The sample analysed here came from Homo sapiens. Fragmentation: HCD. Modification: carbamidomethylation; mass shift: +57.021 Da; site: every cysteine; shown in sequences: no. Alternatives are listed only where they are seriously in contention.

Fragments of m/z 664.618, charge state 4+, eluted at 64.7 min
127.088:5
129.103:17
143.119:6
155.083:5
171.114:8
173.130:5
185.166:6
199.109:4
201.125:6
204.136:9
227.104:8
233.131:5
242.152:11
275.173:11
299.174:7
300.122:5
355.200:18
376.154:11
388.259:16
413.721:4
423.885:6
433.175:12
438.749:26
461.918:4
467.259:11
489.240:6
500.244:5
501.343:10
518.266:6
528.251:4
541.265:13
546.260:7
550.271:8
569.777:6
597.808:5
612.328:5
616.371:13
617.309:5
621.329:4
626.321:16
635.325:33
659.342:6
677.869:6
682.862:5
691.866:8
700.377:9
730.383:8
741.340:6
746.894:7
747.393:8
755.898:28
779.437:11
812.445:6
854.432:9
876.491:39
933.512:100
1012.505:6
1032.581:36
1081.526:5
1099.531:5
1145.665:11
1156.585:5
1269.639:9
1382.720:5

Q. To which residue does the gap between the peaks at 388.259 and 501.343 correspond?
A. Delta = 113.084; match: leucine or isoleucine (L/I) (residue mass 113.084).

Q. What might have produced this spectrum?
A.
- PEKPSDSLSASLGLQLVGPYDILAGK | very high

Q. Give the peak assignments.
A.
ion	m/z
y9	933.512
y8	876.491
y10	1032.581
b13 2+	635.325
b15 2+	755.898
y8 2+	438.749
b3	355.200
y1-H2O	129.103
b13-H2O 2+	626.321
y4	388.259
y6	616.371
b11-H2O 2+	541.265
internal GPYD	433.175
internal PYD	376.154
y11	1145.665
y9 2+	467.259
y7	779.437
internal LQ	242.152
y3	275.173
y5	501.343
b8	854.432
b13	1269.639
y2	204.136
b11 2+	550.271
b14 2+	691.866
b2	227.104
internal LG	171.114
b15-H2O 2+ isotope	747.393
internal GLQ	299.174
b15-H2O 2+	746.894
b7	741.340
internal LG-CO	143.119
internal SL	201.125
b10	1012.505
internal PYDI	489.240
b16 2+	812.445
b11	1099.531
internal GP	155.083
b12-H2O 2+	597.808
b11-H2O	1081.526
b14-H2O 2+	682.862
internal SL-CO	173.130
internal GP-CO	127.088
b14	1382.720
internal PSD	300.122
a2	199.109

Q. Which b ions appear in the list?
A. b2, b3, b7, b8, b10, b11, b13, b14, b15 and b16.

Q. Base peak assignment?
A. The signal at m/z 933.512 is annotated y9: the last 9 residues (GPYDILAGK), charge 1+.

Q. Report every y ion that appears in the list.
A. y2, y3, y4, y5, y6, y7, y8, y9, y10 and y11.

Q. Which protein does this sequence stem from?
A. Histone PARylation factor 1 (HPF1, Q9NWY4), residues 65 to 90.